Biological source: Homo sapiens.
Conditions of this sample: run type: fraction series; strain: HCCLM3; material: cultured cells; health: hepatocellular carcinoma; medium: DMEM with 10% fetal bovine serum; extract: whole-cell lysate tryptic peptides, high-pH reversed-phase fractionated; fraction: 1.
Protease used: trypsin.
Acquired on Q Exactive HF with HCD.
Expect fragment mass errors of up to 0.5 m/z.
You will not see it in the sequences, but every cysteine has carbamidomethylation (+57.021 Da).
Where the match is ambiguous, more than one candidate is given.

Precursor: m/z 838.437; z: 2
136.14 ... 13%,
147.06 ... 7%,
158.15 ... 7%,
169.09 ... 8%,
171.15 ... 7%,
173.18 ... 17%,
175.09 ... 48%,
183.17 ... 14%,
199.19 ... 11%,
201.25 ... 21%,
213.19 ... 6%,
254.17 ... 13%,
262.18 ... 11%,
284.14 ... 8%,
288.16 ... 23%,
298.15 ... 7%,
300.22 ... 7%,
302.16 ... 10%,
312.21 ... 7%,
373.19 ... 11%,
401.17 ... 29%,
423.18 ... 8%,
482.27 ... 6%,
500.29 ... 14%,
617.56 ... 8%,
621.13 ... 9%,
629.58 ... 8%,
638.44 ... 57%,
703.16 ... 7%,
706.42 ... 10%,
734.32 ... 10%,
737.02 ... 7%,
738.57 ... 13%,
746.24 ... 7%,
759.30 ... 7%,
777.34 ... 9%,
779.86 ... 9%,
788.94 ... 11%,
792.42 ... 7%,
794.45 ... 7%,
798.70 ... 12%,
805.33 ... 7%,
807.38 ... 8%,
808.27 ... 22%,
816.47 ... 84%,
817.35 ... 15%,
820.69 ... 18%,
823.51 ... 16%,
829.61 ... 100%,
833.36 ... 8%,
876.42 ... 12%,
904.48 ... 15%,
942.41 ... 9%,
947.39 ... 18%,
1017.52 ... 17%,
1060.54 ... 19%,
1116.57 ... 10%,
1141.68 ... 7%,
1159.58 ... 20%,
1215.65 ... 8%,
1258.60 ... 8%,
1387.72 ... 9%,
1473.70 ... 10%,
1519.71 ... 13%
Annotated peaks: no assignments
Proposed peptide: no reliable match